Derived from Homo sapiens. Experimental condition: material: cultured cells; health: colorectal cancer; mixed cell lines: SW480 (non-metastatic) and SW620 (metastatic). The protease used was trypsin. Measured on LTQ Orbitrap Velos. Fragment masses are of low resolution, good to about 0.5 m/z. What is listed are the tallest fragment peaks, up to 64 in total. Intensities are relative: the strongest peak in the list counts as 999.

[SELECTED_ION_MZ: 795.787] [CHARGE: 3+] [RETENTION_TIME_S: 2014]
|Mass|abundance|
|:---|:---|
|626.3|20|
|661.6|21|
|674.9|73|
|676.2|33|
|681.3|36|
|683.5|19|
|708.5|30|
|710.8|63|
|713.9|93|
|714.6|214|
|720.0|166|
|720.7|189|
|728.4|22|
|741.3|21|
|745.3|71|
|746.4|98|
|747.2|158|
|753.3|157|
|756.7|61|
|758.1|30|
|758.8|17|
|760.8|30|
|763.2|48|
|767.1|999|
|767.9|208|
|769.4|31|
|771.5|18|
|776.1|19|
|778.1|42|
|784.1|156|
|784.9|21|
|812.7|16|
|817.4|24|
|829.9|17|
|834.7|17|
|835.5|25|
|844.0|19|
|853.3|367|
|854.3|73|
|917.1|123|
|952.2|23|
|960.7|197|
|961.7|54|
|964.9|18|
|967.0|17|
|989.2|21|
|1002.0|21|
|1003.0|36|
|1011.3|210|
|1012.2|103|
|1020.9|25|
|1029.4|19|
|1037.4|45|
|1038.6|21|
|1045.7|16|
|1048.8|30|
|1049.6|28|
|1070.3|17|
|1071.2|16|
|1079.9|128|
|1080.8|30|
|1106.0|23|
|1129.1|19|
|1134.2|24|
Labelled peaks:
* 728.4 = y7
* 767.1 = y14++
* 917.1 = y17++
* 960.7 = y18++
* 1011.3 = y19++
* 1079.9 = y20++
* 753.3 = y21+++
* 681.3 = b6
* 835.5 = b8-H2O
* 853.3 = y16++ or b8
Ranking:
1. KVHTSKGDLPREPLVATNLPGR	secure
Calculated mass: 2384.3288 Da | Share of listed intensity explained: 45% | Precursor neutral mass: 2384.339 Da